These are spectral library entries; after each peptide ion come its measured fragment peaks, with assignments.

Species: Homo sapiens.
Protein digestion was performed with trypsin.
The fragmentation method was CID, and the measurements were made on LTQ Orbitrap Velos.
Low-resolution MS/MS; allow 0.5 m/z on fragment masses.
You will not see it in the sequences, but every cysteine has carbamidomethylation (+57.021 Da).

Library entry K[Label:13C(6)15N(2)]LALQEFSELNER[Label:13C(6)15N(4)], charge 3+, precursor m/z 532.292
{"mz": 397.3, "int": 17}
{"mz": 399.3, "int": 17}
{"mz": 400.3, "int": 37}
{"mz": 401.4, "int": 18}
{"mz": 406.0, "int": 18}
{"mz": 419.4, "int": 17}
{"mz": 427.3, "int": 23}
{"mz": 428.2, "int": 99} = y3
{"mz": 429.3, "int": 29} = y3 13C
{"mz": 430.4, "int": 30}
{"mz": 434.4, "int": 33} = b4
{"mz": 436.3, "int": 16}
{"mz": 439.3, "int": 83}
{"mz": 442.2, "int": 20}
{"mz": 443.5, "int": 35}
{"mz": 452.3, "int": 21}
{"mz": 453.4, "int": 20}
{"mz": 454.4, "int": 23}
{"mz": 458.3, "int": 19}
{"mz": 461.1, "int": 35}
{"mz": 465.3, "int": 26}
{"mz": 466.4, "int": 17}
{"mz": 472.3, "int": 21}
{"mz": 474.2, "int": 19}
{"mz": 478.2, "int": 17}
{"mz": 483.5, "int": 21}
{"mz": 486.4, "int": 19}
{"mz": 487.1, "int": 26}
{"mz": 488.1, "int": 20}
{"mz": 491.1, "int": 21}
{"mz": 495.2, "int": 16}
{"mz": 496.5, "int": 77}
{"mz": 497.2, "int": 52}
{"mz": 499.4, "int": 21}
{"mz": 501.3, "int": 27}
{"mz": 502.3, "int": 25}
{"mz": 503.3, "int": 16}
{"mz": 504.3, "int": 36}
{"mz": 505.4, "int": 69}
{"mz": 506.1, "int": 29}
{"mz": 541.2, "int": 69} = y4
{"mz": 542.3, "int": 20} = y4 13C
{"mz": 555.3, "int": 18}
{"mz": 562.2, "int": 57} = b5
{"mz": 563.3, "int": 24} = b5 13C
{"mz": 575.4, "int": 30}
{"mz": 584.3, "int": 30} = b10++
{"mz": 585.3, "int": 17}
{"mz": 627.2, "int": 16}
{"mz": 641.5, "int": 37} = b11++
{"mz": 664.4, "int": 24}
{"mz": 670.3, "int": 55} = y5
{"mz": 674.3, "int": 30}
{"mz": 675.5, "int": 20}
{"mz": 690.5, "int": 20}
{"mz": 691.3, "int": 100} = b6
{"mz": 692.3, "int": 32} = b6 13C
{"mz": 696.5, "int": 21}
{"mz": 757.4, "int": 66} = y6
{"mz": 758.4, "int": 26} = y6 13C
{"mz": 838.4, "int": 25} = b7
{"mz": 839.4, "int": 16} = b7 13C
{"mz": 877.4, "int": 37}
{"mz": 878.3, "int": 17}
ID confidence: firm

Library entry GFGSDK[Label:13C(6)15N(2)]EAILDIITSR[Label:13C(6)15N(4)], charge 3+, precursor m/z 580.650
{"mz": 199.1, "int": 11}
{"mz": 267.3, "int": 9}
{"mz": 312.3, "int": 7}
{"mz": 373.3, "int": 36} = y3
{"mz": 424.5, "int": 14}
{"mz": 443.3, "int": 10}
{"mz": 457.2, "int": 9} = b9++
{"mz": 476.1, "int": 7}
{"mz": 477.2, "int": 7}
{"mz": 480.0, "int": 8}
{"mz": 481.0, "int": 72}
{"mz": 481.8, "int": 14}
{"mz": 485.4, "int": 13}
{"mz": 486.2, "int": 75} = y4
{"mz": 487.3, "int": 8} = y4 13C
{"mz": 491.3, "int": 9}
{"mz": 499.6, "int": 12}
{"mz": 505.1, "int": 10}
{"mz": 508.3, "int": 7}
{"mz": 513.9, "int": 20} = b10++
{"mz": 526.8, "int": 8}
{"mz": 530.3, "int": 9}
{"mz": 534.2, "int": 7}
{"mz": 544.3, "int": 13}
{"mz": 545.3, "int": 8}
{"mz": 548.9, "int": 13}
{"mz": 550.0, "int": 8}
{"mz": 551.4, "int": 7}
{"mz": 552.3, "int": 8}
{"mz": 596.3, "int": 7}
{"mz": 599.4, "int": 30} = y5
{"mz": 613.6, "int": 14}
{"mz": 619.1, "int": 7}
{"mz": 625.4, "int": 6}
{"mz": 627.9, "int": 86} = b12++
{"mz": 661.5, "int": 8}
{"mz": 675.4, "int": 8} = b13-H2O++
{"mz": 678.3, "int": 10}
{"mz": 684.3, "int": 31} = b13++
{"mz": 685.0, "int": 27}
{"mz": 692.2, "int": 8}
{"mz": 694.5, "int": 7}
{"mz": 713.4, "int": 8}
{"mz": 714.4, "int": 50} = y6
{"mz": 715.3, "int": 8} = y6 13C
{"mz": 726.0, "int": 7} = b14-H2O++
{"mz": 735.1, "int": 67} = b14++
{"mz": 768.3, "int": 13} = y14++
{"mz": 769.0, "int": 7}
{"mz": 771.6, "int": 7}
{"mz": 778.5, "int": 21} = b15++
{"mz": 800.4, "int": 7} = b8
{"mz": 801.5, "int": 7}
{"mz": 814.5, "int": 7}
{"mz": 827.5, "int": 8} = y7
{"mz": 847.5, "int": 100}
{"mz": 848.5, "int": 58}
{"mz": 849.5, "int": 17}
{"mz": 913.4, "int": 32} = b9
{"mz": 914.4, "int": 13} = b9 13C
{"mz": 960.5, "int": 71}
{"mz": 961.6, "int": 39}
{"mz": 962.5, "int": 11}
{"mz": 1141.5, "int": 15} = b11
ID confidence: firm

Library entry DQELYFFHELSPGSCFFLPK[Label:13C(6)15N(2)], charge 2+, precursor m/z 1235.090
{"mz": 696.3, "int": 8}
{"mz": 763.4, "int": 8}
{"mz": 779.4, "int": 8} = b6-NH3
{"mz": 809.4, "int": 17}
{"mz": 810.4, "int": 9}
{"mz": 906.2, "int": 10} = y7
{"mz": 907.4, "int": 9}
{"mz": 924.5, "int": 8}
{"mz": 925.5, "int": 9}
{"mz": 944.7, "int": 10}
{"mz": 970.2, "int": 11}
{"mz": 1003.7, "int": 11}
{"mz": 1009.6, "int": 10}
{"mz": 1025.4, "int": 9}
{"mz": 1034.6, "int": 11}
{"mz": 1052.5, "int": 17} = a8
{"mz": 1053.5, "int": 11}
{"mz": 1060.4, "int": 100} = y9
{"mz": 1061.4, "int": 37} = y9 13C
{"mz": 1062.5, "int": 20}
{"mz": 1080.3, "int": 25} = b8
{"mz": 1081.3, "int": 9} = b8 13C
{"mz": 1114.0, "int": 9}
{"mz": 1147.4, "int": 55} = y10
{"mz": 1148.7, "int": 24}
{"mz": 1169.2, "int": 19}
{"mz": 1177.8, "int": 15}
{"mz": 1179.0, "int": 8}
{"mz": 1181.4, "int": 14} = a9
{"mz": 1190.8, "int": 10}
{"mz": 1191.7, "int": 18}
{"mz": 1192.4, "int": 11} = b9-NH3
{"mz": 1259.6, "int": 8}
{"mz": 1260.7, "int": 23} = y11
{"mz": 1275.5, "int": 10}
{"mz": 1277.5, "int": 8}
{"mz": 1291.8, "int": 9}
{"mz": 1294.5, "int": 11}
{"mz": 1295.6, "int": 9}
{"mz": 1305.5, "int": 9} = b10-NH3
{"mz": 1306.4, "int": 8} = b10-NH3 13C
{"mz": 1322.5, "int": 42} = b10
{"mz": 1323.6, "int": 8} = b10 13C
{"mz": 1324.5, "int": 11}
{"mz": 1372.7, "int": 9}
{"mz": 1373.6, "int": 8}
{"mz": 1389.5, "int": 29} = y12
{"mz": 1390.6, "int": 21} = y12 13C
{"mz": 1391.5, "int": 33} = b11-H2O
{"mz": 1392.6, "int": 27} = b11-H2O 13C
{"mz": 1409.5, "int": 43} = b11
{"mz": 1410.6, "int": 31} = b11 13C
{"mz": 1411.5, "int": 11}
{"mz": 1508.7, "int": 9} = y13-H2O
{"mz": 1526.7, "int": 46} = y13
{"mz": 1527.7, "int": 34} = y13 13C
{"mz": 1528.6, "int": 12}
{"mz": 1673.6, "int": 23} = y14
{"mz": 1674.8, "int": 15} = y14 13C
{"mz": 1715.7, "int": 10}
{"mz": 1820.7, "int": 13} = y15
{"mz": 1821.7, "int": 12} = y15 13C
{"mz": 1822.8, "int": 9}
{"mz": 1985.2, "int": 8}
ID confidence: firm

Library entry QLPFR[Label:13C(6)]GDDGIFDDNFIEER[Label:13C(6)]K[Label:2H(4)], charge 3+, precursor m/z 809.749
{"mz": 439.3, "int": 14}
{"mz": 442.3, "int": 16} = y3
{"mz": 464.8, "int": 13}
{"mz": 473.1, "int": 17}
{"mz": 530.7, "int": 15}
{"mz": 552.2, "int": 14}
{"mz": 571.3, "int": 20} = y4
{"mz": 634.3, "int": 26}
{"mz": 662.0, "int": 36} = y10++
{"mz": 675.2, "int": 13}
{"mz": 683.1, "int": 15}
{"mz": 683.8, "int": 26}
{"mz": 684.4, "int": 56} = y5 or b12++
{"mz": 685.4, "int": 24}
{"mz": 686.4, "int": 13}
{"mz": 694.4, "int": 34}
{"mz": 723.1, "int": 24}
{"mz": 729.0, "int": 15}
{"mz": 730.2, "int": 16}
{"mz": 736.2, "int": 21}
{"mz": 737.1, "int": 23}
{"mz": 738.2, "int": 13}
{"mz": 741.7, "int": 37} = b13++
{"mz": 747.1, "int": 40} = y12++
{"mz": 748.1, "int": 19}
{"mz": 831.5, "int": 15} = y6
{"mz": 832.6, "int": 14}
{"mz": 862.6, "int": 40}
{"mz": 863.7, "int": 35}
{"mz": 864.4, "int": 24}
{"mz": 868.7, "int": 12}
{"mz": 917.4, "int": 12} = b8-H2O
{"mz": 918.5, "int": 25} = b8-NH3
{"mz": 919.4, "int": 18} = b8-NH3 13C
{"mz": 927.5, "int": 12} = y7-H2O
{"mz": 929.5, "int": 15}
{"mz": 935.6, "int": 27} = b8
{"mz": 945.6, "int": 16} = y7
{"mz": 946.7, "int": 17}
{"mz": 975.5, "int": 34}
{"mz": 976.4, "int": 18}
{"mz": 992.6, "int": 12} = b9
{"mz": 993.6, "int": 16} = b17++
{"mz": 1027.5, "int": 34}
{"mz": 1045.7, "int": 13}
{"mz": 1060.5, "int": 31} = y8
{"mz": 1061.6, "int": 21} = y8 13C
{"mz": 1076.8, "int": 16}
{"mz": 1084.9, "int": 47}
{"mz": 1085.7, "int": 33}
{"mz": 1087.5, "int": 17} = b10-H2O
{"mz": 1088.5, "int": 34}
{"mz": 1089.6, "int": 35}
{"mz": 1093.3, "int": 59} = y18++
{"mz": 1094.1, "int": 100}
{"mz": 1094.9, "int": 23}
{"mz": 1104.2, "int": 13}
{"mz": 1105.4, "int": 28} = b10
{"mz": 1106.5, "int": 12} = b10 13C
{"mz": 1126.5, "int": 22}
{"mz": 1175.5, "int": 27} = y9
{"mz": 1241.6, "int": 12}
{"mz": 1322.7, "int": 20} = y10
{"mz": 1323.7, "int": 15} = y10 13C
ID confidence: firm

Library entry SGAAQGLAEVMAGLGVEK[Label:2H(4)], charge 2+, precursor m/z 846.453
{"mz": 415.2, "int": 12} = b5
{"mz": 436.2, "int": 26} = y4
{"mz": 497.3, "int": 13}
{"mz": 549.2, "int": 14} = y5
{"mz": 550.2, "int": 13}
{"mz": 567.2, "int": 17} = b7-H2O
{"mz": 568.2, "int": 19} = b7-NH3
{"mz": 585.1, "int": 13} = b7
{"mz": 606.4, "int": 49} = y6
{"mz": 607.4, "int": 19} = y6 13C
{"mz": 638.3, "int": 14} = b8-H2O
{"mz": 676.1, "int": 11}
{"mz": 677.4, "int": 51} = y7
{"mz": 678.4, "int": 25} = y7 13C
{"mz": 694.5, "int": 12}
{"mz": 712.3, "int": 12}
{"mz": 731.0, "int": 14}
{"mz": 758.4, "int": 15}
{"mz": 768.3, "int": 14} = b9-NH3
{"mz": 769.4, "int": 15}
{"mz": 772.4, "int": 12}
{"mz": 785.4, "int": 24} = b9
{"mz": 807.5, "int": 12}
{"mz": 808.4, "int": 89} = y8
{"mz": 809.4, "int": 48} = y8 13C
{"mz": 810.4, "int": 15}
{"mz": 811.9, "int": 12}
{"mz": 814.5, "int": 18}
{"mz": 815.5, "int": 18}
{"mz": 816.6, "int": 14}
{"mz": 866.6, "int": 13}
{"mz": 884.3, "int": 21} = b10
{"mz": 898.9, "int": 12}
{"mz": 907.4, "int": 62} = y9
{"mz": 908.5, "int": 46} = y9 13C
{"mz": 909.5, "int": 13}
{"mz": 919.6, "int": 14}
{"mz": 930.6, "int": 16}
{"mz": 931.4, "int": 13}
{"mz": 997.4, "int": 13} = b11-H2O
{"mz": 1012.7, "int": 18}
{"mz": 1013.5, "int": 13}
{"mz": 1015.4, "int": 15} = b11
{"mz": 1016.4, "int": 13}
{"mz": 1036.4, "int": 81} = y10
{"mz": 1037.4, "int": 50} = y10 13C
{"mz": 1038.5, "int": 27}
{"mz": 1039.4, "int": 17}
{"mz": 1086.5, "int": 21} = b12
{"mz": 1087.4, "int": 14} = b12 13C
{"mz": 1094.4, "int": 15}
{"mz": 1107.5, "int": 100} = y11
{"mz": 1108.5, "int": 74} = y11 13C
{"mz": 1109.5, "int": 38}
{"mz": 1124.5, "int": 14}
{"mz": 1143.2, "int": 12}
{"mz": 1220.6, "int": 22} = y12
{"mz": 1221.6, "int": 16} = y12 13C
{"mz": 1256.5, "int": 13} = b14
{"mz": 1277.6, "int": 60} = y13
{"mz": 1278.6, "int": 43} = y13 13C
{"mz": 1279.6, "int": 16}
{"mz": 1313.5, "int": 12} = b15
{"mz": 1405.7, "int": 13} = y14
ID confidence: firm

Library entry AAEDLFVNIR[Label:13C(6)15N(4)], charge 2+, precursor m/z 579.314
{"mz": 272.2, "int": 3} = b3
{"mz": 298.3, "int": 5} = y2
{"mz": 300.2, "int": 3}
{"mz": 316.3, "int": 5}
{"mz": 341.2, "int": 3}
{"mz": 369.3, "int": 4}
{"mz": 387.2, "int": 7} = b4
{"mz": 402.3, "int": 3}
{"mz": 411.3, "int": 9}
{"mz": 412.3, "int": 40} = y3
{"mz": 413.3, "int": 4} = y3 13C
{"mz": 454.2, "int": 3}
{"mz": 455.2, "int": 4}
{"mz": 459.3, "int": 3}
{"mz": 472.2, "int": 8} = a5
{"mz": 473.2, "int": 4}
{"mz": 475.0, "int": 3}
{"mz": 482.3, "int": 5}
{"mz": 486.5, "int": 4}
{"mz": 487.2, "int": 9}
{"mz": 488.3, "int": 5}
{"mz": 499.5, "int": 4}
{"mz": 500.2, "int": 20} = b5
{"mz": 501.1, "int": 4} = b5 13C
{"mz": 503.3, "int": 3}
{"mz": 507.3, "int": 3}
{"mz": 508.3, "int": 6}
{"mz": 510.3, "int": 8}
{"mz": 511.3, "int": 68} = y4
{"mz": 512.3, "int": 10} = y4 13C
{"mz": 514.8, "int": 3}
{"mz": 518.2, "int": 5}
{"mz": 543.2, "int": 3}
{"mz": 544.2, "int": 7}
{"mz": 547.7, "int": 3}
{"mz": 548.9, "int": 5}
{"mz": 586.0, "int": 4}
{"mz": 602.2, "int": 3}
{"mz": 616.5, "int": 4}
{"mz": 619.3, "int": 3} = a6
{"mz": 629.3, "int": 6} = b6-H2O
{"mz": 630.4, "int": 3} = b6-H2O 13C
{"mz": 647.3, "int": 20} = b6
{"mz": 648.2, "int": 9} = b6 13C
{"mz": 657.4, "int": 11}
{"mz": 658.4, "int": 100} = y5
{"mz": 659.3, "int": 22} = y5 13C
{"mz": 675.0, "int": 3}
{"mz": 700.4, "int": 4}
{"mz": 703.3, "int": 3}
{"mz": 729.2, "int": 3}
{"mz": 730.4, "int": 3}
{"mz": 738.6, "int": 3}
{"mz": 746.4, "int": 13} = b7
{"mz": 747.4, "int": 7} = b7 13C
{"mz": 763.5, "int": 3}
{"mz": 767.5, "int": 3}
{"mz": 771.4, "int": 16} = y6
{"mz": 772.4, "int": 4} = y6 13C
{"mz": 851.5, "int": 3}
{"mz": 886.5, "int": 19} = y7
{"mz": 887.5, "int": 7} = y7 13C
{"mz": 973.4, "int": 4} = b9
{"mz": 1015.5, "int": 9} = y8
ID confidence: firm